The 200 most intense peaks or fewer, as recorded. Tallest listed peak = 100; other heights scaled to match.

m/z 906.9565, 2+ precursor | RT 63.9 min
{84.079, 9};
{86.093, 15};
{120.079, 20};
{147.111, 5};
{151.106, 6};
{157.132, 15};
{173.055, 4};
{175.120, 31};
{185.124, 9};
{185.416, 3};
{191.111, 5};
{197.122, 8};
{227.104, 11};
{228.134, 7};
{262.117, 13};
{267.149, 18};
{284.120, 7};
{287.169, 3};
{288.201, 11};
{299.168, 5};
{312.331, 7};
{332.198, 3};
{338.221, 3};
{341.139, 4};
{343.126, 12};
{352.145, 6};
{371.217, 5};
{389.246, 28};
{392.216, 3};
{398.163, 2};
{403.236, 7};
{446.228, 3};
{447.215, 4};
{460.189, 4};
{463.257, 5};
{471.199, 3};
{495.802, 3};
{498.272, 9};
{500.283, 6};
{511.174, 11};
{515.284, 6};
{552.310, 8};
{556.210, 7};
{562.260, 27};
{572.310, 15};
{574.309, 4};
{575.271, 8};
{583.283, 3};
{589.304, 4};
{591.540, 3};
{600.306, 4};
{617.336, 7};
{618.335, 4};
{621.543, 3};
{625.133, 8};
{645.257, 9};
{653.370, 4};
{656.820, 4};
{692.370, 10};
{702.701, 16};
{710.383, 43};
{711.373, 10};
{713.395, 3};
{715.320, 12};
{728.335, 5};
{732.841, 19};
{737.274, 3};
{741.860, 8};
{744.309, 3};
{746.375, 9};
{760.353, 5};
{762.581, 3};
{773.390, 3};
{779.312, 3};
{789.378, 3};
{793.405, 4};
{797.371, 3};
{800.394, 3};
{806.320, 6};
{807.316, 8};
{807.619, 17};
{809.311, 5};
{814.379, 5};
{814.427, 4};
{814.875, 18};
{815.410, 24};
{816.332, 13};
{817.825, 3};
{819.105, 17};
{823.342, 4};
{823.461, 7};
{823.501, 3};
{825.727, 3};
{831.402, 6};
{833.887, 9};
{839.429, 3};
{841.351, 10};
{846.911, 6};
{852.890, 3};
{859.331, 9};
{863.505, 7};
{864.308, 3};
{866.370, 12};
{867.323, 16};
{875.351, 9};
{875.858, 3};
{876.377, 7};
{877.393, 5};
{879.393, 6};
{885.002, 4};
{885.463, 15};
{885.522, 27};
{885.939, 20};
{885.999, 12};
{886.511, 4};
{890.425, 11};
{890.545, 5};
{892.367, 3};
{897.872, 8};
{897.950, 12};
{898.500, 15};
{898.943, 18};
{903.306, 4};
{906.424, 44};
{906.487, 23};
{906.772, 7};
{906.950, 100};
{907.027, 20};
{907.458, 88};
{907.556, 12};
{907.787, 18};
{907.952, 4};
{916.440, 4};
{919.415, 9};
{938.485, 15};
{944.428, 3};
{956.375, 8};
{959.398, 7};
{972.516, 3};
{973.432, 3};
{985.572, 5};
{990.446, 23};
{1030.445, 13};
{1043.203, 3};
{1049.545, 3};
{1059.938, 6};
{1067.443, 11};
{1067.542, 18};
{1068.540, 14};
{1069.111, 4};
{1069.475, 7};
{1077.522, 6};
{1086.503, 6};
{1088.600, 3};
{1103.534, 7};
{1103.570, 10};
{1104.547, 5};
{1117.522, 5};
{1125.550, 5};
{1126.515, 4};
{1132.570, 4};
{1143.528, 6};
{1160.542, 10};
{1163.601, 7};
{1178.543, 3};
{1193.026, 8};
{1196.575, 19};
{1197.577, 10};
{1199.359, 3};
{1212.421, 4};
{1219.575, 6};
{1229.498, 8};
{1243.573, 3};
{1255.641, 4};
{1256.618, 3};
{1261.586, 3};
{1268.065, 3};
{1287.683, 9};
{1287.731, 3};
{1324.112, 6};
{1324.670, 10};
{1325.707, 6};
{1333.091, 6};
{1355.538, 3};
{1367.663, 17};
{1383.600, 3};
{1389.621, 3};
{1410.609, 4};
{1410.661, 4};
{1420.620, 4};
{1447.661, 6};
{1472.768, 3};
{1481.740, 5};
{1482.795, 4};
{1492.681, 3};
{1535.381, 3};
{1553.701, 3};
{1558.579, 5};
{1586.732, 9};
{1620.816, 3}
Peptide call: AIFNK(+43.01)EEDIGTYTIR
ID confidence: about even
Runners-up: (+43.01)-AIFNKEEDIGTYTIR [less likely]
Neutral mass: 1811.898 Da
Assigned peaks (first sequence):
m/z 86.093: imm. L/I
m/z 120.079: imm. F
m/z 157.132: a2
m/z 175.120: y1
m/z 185.124: b2
m/z 288.201: y2
m/z 332.198: b3
m/z 389.246: y3
m/z 403.236: y7-18^2+
m/z 446.228: b4
m/z 552.310: y4
m/z 562.260: internal FNK(+43.01)E
m/z 600.306: b5-17
m/z 617.336: b5
m/z 618.335: b5 M+1
m/z 692.370: y6-18
m/z 710.383: y6
m/z 732.841: y12-17^2+
m/z 746.375: b6
m/z 823.461: y7
m/z 897.950: prec-18^2+
m/z 906.950: prec^2+
m/z 907.458: prec^2+ M+1
m/z 907.952: prec^2+ M+2
m/z 938.485: y8
m/z 973.432: b8-17
m/z 990.446: b8
m/z 1067.542: y9
m/z 1068.540: y9 M+1
m/z 1086.503: b9-17
m/z 1103.534: b9
m/z 1104.547: b9 M+1
m/z 1143.528: b10-17
m/z 1160.542: b10
m/z 1178.543: y10-18
m/z 1196.575: y10
m/z 1197.577: y10 M+1
m/z 1243.573: b11-18
m/z 1261.586: b11
m/z 1367.663: y11
m/z 1481.740: y12

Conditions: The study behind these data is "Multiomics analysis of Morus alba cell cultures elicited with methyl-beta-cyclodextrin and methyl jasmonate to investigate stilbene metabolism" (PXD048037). The sample under study is from Morus alba. The sample: material: suspension culture cells; extract: total protein, phenol extraction, tryptic digest. The protein sample was treated with trypsin for digestion. Setup: 6550 iFunnel Q-TOF LC/MS, CID.